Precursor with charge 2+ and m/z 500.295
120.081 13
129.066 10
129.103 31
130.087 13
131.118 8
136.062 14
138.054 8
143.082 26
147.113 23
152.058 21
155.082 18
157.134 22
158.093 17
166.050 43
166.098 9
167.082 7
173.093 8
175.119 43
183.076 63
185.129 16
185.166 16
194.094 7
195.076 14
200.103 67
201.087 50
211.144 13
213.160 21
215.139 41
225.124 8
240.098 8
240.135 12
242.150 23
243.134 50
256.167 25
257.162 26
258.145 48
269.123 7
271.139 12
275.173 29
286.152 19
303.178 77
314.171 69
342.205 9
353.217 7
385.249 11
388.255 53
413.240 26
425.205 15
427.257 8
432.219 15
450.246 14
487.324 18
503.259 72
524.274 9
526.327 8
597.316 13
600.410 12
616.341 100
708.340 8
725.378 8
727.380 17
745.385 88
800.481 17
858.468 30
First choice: AQAELVLQK
Posterior probability: 99%
Alternatives: none in contention
PTMs: none; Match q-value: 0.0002; Source protein: D-3-phosphoglycerate dehydrogenase (serA, B4F0P9); Position in protein: 394-402; Protein's organism: Proteus mirabilis; Stretches of unproven order: A1-Q2
Fragment matches: 129.10 -> y1-H2O; 130.09 -> y1-NH3; 147.11 -> y1; 183.08 -> b2-NH3; 200.10 -> b2; 257.16 -> y2-H2O; 258.15 -> y2-NH3; 271.14 -> b3; 275.17 -> y2; 314.17 -> internal-AEL; 342.21 -> internal-ELV; 388.26 -> y3; 413.24 -> internal-AELV; 487.32 -> y4; 600.41 -> y5; 800.48 -> y7
Another precursor seems to contribute: AALELAEQR/2 at m/z 500.77, with 143.08 -> b2; 175.12 -> y1; 256.17 -> b3; 303.18 -> y2; 432.22 -> y3; 503.26 -> y4; 616.34 -> y5; 745.39 -> y6; 858.47 -> y7

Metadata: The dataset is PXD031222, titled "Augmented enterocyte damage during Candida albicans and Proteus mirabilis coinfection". Organisms in this study: Candida albicans and Proteus mirabilis HI4320. Experimental condition: strain: HI4320; medium: KBM cell culture medium; treatment: none (unconditioned medium); time: 5 h. The peptides come from proteins digested with trypsin. Recorded on Q Exactive HF.